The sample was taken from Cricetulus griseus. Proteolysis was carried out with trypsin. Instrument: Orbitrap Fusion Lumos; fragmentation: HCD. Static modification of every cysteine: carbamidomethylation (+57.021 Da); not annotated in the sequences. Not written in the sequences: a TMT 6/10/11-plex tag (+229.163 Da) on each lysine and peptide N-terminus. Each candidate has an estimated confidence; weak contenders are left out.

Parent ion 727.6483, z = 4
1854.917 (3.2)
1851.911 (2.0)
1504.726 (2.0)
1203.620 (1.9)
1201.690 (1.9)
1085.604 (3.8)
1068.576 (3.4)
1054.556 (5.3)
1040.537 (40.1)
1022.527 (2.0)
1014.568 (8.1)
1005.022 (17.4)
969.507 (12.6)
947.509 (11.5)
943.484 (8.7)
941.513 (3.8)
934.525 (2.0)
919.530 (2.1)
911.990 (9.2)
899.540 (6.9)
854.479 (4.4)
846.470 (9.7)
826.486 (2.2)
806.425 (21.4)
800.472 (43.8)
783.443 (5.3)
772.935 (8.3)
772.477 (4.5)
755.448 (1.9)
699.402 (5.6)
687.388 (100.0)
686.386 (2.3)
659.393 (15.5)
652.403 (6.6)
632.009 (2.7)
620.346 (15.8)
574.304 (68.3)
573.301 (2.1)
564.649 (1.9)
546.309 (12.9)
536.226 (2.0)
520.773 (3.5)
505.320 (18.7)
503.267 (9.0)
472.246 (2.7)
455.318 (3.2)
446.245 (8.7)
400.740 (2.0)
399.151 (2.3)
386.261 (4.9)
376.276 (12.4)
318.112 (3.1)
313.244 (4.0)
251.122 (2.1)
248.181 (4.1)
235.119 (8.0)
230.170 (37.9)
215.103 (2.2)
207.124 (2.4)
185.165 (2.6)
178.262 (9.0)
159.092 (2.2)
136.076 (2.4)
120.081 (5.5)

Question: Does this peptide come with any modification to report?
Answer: Yes, namely deamidation on N8.

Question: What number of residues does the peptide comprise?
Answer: 19 residues long.

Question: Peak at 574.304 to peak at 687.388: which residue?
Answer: The spacing of 113.084 matches leucine or isoleucine (L/I), whose residue mass is 113.084.

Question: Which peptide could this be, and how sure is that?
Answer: TDGALLVN(deam)AMFFKPHWDEK
Match confidence: secure

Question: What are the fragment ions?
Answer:
ion	m/z
y1 +K	376.276
y2 +E	505.320
y3 +D	620.346
y4 +W	806.425
y5 +H	943.484
y5 2+	472.246
y6 +P	1040.537
y6 2+	520.773
y7 2+ +K	699.402
y8 2+ +F	772.935
y9 2+ +F	846.470
y9 3+	564.649
y10 2+ +M	911.990
y11 2+ +A	947.509
y11 3+	632.009
y12 2+ +N(deam)	1005.022
y13 2+ +V	1054.556
b2 +TD	446.245
b3 +G	503.267
b4 +A	574.304
b5 +L	687.388
b6 +L	800.472
b7 +V	899.540
b8 +N(deam)	1014.568
b9 +A	1085.604
b13 2+	934.525
y6-H2O	1022.527
b9-NH3	1068.576
a4	546.309
a5	659.393
a6	772.477
internal PH-CO	207.124
internal VN(deam)	215.103
internal PH	235.119
internal N(deam)AM	318.112
internal KP	455.318
internal PHWD	536.226
internal FFK	652.403
internal MFFK	783.443
imm F	120.081
imm W	159.092
whole tag	230.170

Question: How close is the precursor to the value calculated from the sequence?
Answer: The calculated m/z comes out at 727.6475, for an error of +1.1 ppm.